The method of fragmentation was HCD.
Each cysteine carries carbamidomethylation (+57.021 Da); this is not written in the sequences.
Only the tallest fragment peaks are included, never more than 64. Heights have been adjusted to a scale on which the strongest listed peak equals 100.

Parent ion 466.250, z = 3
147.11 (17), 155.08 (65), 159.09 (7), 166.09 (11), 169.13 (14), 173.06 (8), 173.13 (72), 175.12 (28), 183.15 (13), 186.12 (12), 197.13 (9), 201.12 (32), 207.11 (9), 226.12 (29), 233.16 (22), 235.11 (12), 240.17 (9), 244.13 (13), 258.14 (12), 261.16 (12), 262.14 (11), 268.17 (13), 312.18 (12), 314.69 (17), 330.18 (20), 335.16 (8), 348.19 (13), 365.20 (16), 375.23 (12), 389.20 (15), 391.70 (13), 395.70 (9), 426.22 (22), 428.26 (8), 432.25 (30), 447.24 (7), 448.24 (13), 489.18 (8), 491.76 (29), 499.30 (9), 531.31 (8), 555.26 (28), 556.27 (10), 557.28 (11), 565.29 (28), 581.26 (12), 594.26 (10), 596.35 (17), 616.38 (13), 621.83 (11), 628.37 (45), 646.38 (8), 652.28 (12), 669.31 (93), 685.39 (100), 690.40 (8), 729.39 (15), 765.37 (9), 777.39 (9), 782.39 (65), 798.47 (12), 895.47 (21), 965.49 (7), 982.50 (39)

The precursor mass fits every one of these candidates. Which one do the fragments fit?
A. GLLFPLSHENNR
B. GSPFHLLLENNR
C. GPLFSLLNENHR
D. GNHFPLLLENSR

Answer C: GPLFSLLNENHR. Match counts for b and y ions: 4 for A, 1 for B, 16 for C and 1 for D.

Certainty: 99%
Peak assignments: [(175.12, "y1"), (312.18, "y2"), (426.22, "y3"), (555.26, "y4"), (669.31, "y5"), (335.16, "y5++"), (782.39, "y6"), (391.70, "y6++"), (895.47, "y7"), (448.24, "y7++"), (982.50, "y8"), (491.76, "y8++"), (565.29, "y9++"), (621.83, "y10++"), (447.24, "y11+++"), (155.08, "b2"), (268.17, "b3"), (652.28, "y5-NH3"), (765.37, "y6-NH3"), (965.49, "y8-NH3"), (240.17, "a3"), (173.13, "SL-CO internal"), (201.12, "SL internal"), (207.11, "FS-CO internal"), (233.16, "LF-CO internal"), (235.11, "FS internal"), (261.16, "LF internal"), (330.18, "LFS-H2O internal"), (348.19, "LFS internal")]